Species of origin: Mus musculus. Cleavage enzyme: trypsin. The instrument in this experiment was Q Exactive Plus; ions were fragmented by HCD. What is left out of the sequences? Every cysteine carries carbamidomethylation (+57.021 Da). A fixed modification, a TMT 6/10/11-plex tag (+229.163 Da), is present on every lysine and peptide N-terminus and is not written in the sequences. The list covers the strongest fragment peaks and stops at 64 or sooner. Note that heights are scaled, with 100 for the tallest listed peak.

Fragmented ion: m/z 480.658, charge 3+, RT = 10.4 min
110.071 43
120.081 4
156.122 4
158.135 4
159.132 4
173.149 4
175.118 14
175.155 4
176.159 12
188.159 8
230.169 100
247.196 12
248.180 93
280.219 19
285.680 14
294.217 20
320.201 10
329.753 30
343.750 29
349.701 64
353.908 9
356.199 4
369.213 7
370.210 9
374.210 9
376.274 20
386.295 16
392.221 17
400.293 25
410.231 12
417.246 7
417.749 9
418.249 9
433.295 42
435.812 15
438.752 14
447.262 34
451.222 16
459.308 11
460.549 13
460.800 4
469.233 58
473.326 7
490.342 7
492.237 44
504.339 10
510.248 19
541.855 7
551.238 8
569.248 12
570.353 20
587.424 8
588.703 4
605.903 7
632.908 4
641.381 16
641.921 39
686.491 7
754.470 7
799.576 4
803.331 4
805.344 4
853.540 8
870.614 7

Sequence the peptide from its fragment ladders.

The precursor at m/z 480.658 with charge 3+ has a neutral mass of 1438.952 Da.

y series read C-terminus first; origin at water plus a proton (19.018):
y1 376.274: +357.256 = K(+229.16)
y2 433.295: +57.021 = G
y3 570.353: +137.058 = H
y5 754.470: +184.117 = a gap that could be A + L/I
y6 853.540: +99.070 = V
MH+ - last y ion: 586.42 = K(+229.16) with the terminal +229.16

Starting from a proton (1.007), the b series reads from the N-terminus:
b1 587.424: +586.417 = K(+229.16) with the terminal +229.16
b2 686.491: +99.067 = V
b3 799.576: +113.085 = L/I
b4 870.614: +71.038 = A
MH+ - H2O - last b ion: 551.33 = residues left unassigned

Matched to KVIAHGK, 1438.959 Da calc. The ladders do not distinguish L from I.

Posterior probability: 98%
Fragment ions:
376.274	y1
433.295	y2
570.353	y3
285.680	y3++
754.470	y5
853.540	y6
587.424	b1
294.217	b1++
686.491	b2
343.750	b2++
799.576	b3
400.293	b3++
870.614	b4
435.812	b4++
504.339	b5++
110.071	imm. H
230.169	cleaved tag